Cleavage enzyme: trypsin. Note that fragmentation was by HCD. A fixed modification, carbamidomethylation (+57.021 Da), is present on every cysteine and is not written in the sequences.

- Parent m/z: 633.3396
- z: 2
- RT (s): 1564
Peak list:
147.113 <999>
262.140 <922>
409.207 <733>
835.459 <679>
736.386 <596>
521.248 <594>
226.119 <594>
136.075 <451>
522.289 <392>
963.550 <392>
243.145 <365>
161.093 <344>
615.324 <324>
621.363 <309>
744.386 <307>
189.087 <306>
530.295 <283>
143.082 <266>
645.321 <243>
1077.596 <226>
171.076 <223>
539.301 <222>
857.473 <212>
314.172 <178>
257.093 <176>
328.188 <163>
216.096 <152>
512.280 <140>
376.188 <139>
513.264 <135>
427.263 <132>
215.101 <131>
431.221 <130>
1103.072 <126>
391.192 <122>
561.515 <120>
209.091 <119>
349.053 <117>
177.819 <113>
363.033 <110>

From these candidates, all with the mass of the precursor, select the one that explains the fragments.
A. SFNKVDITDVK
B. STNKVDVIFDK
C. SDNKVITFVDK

B, namely STNKVDVIFDK.

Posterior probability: 99%
Matched peaks: 147.113 -> y1 | 161.093 -> a2 | 171.076 -> b2-H2O | 189.087 -> b2 | 215.101 -> internal-VD | 216.096 -> internal-TN | 243.145 -> internal-NK | 262.140 -> y2 | 314.172 -> internal-VDV | 328.188 -> internal-DVI | 376.188 -> internal-IFD | 391.192 -> y3-H2O | 409.207 -> y3 | 431.221 -> b4 | 512.280 -> b5-H2O | 513.264 -> b5-NH3 | 522.289 -> y4 | 530.295 -> b5 | 539.301 -> y9^2+ | 621.363 -> y5 | 645.321 -> b6 | 736.386 -> y6 | 744.386 -> b7 | 835.459 -> y7 | 857.473 -> b8 | 963.550 -> y8 | 1077.596 -> y9